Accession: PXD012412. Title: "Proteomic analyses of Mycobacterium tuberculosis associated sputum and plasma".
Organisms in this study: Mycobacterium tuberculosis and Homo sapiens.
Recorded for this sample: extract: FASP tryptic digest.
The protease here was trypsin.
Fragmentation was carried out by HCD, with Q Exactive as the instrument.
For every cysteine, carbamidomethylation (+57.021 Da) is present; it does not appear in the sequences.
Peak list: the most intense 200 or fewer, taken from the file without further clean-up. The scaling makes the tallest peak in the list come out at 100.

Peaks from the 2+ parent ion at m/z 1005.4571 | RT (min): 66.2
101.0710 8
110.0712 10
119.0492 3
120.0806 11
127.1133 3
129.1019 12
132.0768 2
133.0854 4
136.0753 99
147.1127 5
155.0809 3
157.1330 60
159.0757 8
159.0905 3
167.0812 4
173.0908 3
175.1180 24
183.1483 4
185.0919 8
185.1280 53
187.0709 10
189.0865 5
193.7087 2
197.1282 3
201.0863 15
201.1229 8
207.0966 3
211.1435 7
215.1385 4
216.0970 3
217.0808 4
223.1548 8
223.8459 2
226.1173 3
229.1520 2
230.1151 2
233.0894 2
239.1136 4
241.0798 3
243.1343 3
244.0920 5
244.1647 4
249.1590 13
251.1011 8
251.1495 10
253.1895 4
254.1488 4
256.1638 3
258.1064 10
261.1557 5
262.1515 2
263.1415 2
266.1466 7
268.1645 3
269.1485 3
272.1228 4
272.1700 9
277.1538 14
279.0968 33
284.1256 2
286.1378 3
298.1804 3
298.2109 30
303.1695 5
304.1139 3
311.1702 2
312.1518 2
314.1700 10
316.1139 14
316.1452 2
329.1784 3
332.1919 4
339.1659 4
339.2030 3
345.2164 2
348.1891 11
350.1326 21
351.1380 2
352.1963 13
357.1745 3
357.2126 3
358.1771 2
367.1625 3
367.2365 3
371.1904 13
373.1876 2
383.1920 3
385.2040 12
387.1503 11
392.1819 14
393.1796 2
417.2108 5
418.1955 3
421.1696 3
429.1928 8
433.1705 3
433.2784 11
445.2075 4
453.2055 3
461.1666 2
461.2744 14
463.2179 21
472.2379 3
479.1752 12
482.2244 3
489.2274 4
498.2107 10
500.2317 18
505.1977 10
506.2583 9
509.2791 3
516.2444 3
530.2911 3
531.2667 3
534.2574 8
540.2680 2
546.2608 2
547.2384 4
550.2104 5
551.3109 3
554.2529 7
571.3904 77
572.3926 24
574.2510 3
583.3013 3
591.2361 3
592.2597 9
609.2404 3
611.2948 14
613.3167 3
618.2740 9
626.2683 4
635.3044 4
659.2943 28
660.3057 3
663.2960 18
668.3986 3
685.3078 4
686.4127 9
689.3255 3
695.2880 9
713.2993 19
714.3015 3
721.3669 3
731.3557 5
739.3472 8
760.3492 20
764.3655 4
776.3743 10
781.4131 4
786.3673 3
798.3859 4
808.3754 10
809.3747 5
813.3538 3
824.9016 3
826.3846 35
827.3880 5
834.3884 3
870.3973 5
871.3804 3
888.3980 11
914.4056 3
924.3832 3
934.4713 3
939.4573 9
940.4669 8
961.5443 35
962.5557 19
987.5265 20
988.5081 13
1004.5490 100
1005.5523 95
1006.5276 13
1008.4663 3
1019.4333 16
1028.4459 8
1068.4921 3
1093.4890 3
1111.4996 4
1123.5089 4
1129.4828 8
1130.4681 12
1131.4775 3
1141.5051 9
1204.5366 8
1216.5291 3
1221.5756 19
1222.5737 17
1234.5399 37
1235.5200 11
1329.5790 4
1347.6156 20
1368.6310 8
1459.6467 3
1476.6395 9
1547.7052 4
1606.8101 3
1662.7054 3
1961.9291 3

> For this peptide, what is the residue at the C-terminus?
Serine, S.

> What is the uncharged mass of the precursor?
2008.900 Da, i.e. (m/z − 1.00728) × 2.

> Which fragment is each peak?
m/z 207.10: y2 +TS
m/z 659.29: y6
m/z 760.35: y7 +T
m/z 888.40: y8 +Q
m/z 1019.43: y9 +M
m/z 574.25: y10(2+) +Q
m/z 1234.54: y11 +S
m/z 1347.62: y12 +L
m/z 1476.64: y13 +E
m/z 1547.71: y14 +A
m/z 1662.71: y15 +D
m/z 185.13: b2 +AL
m/z 348.19: b3 +Y
m/z 463.22: b4 +D
m/z 534.26: b5 +A
m/z 663.30: b6 +E
m/z 776.37: b7 +L
m/z 189.09: y2-18
m/z 304.11: y3-18
m/z 870.40: y8-18
m/z 871.38: y8-17
m/z 1129.48: y10-18
m/z 1130.47: y10-17
m/z 1216.53: y11-18
m/z 1329.58: y12-18
m/z 1459.65: y13-17
m/z 445.21: b4-18
m/z 516.24: b5-18
m/z 157.13: a2
m/z 506.26: a5
m/z 635.30: a6
m/z 311.17: internal LSQ-18
m/z 314.17: internal AEL
m/z 316.11: internal DAE
m/z 329.18: internal LSQ
m/z 350.13: internal YDA
m/z 352.20: internal THI
m/z 392.18: internal LYD
m/z 429.19: internal DAEL
m/z 453.21: internal HISD
m/z 479.18: internal YDAE
m/z 498.21: internal MQTH
m/z 101.07: imm Q
m/z 110.07: imm H
m/z 136.08: imm Y
m/z 351.14: internal YDA 13C
m/z 1131.48: y10-17 13C

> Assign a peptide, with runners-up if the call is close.
1. ALYDAELSQMQTHISDTS 0.99

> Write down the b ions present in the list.
b2, b3, b4, b5, b6 and b7.